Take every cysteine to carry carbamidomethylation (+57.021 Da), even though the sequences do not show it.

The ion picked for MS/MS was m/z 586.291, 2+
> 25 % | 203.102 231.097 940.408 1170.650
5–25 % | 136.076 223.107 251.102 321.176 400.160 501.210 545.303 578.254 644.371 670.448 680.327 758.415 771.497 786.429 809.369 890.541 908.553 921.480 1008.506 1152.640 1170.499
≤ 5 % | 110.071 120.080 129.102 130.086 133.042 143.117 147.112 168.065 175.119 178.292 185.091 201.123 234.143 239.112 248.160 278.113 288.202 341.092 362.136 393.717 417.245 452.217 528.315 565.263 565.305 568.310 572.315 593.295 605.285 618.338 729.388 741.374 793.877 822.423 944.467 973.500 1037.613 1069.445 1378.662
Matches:
1. YSYNVQELR	99%
Modifications: none
Molecular formula: C52H78N14O17
Monoisotopic mass: 1170.5669 Da
Bond coverage: 8 of 8
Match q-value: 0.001
Precursor neutral mass: 1170.567 Da
Annotated peaks: {"136.076": "imm(Y)", "175.119": "y1", "223.107": "a2", "251.102": "b2", "288.202": "y2", "417.245": "y3", "545.303": "y4", "644.371": "y5", "758.415": "y6", "921.480": "y7", "1008.506": "y8"}

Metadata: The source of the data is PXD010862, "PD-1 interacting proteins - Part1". The sample originates from Mus musculus. Sample conditions: material: CD4+ effector T cells; extract: Strep-Tactin affinity purification of PD-1 complexes. Proteins were cut into peptides with trypsin. The instrument used was Orbitrap Fusion Lumos. Fragment peaks have been charge-reduced to 1+ wherever their charge could be determined.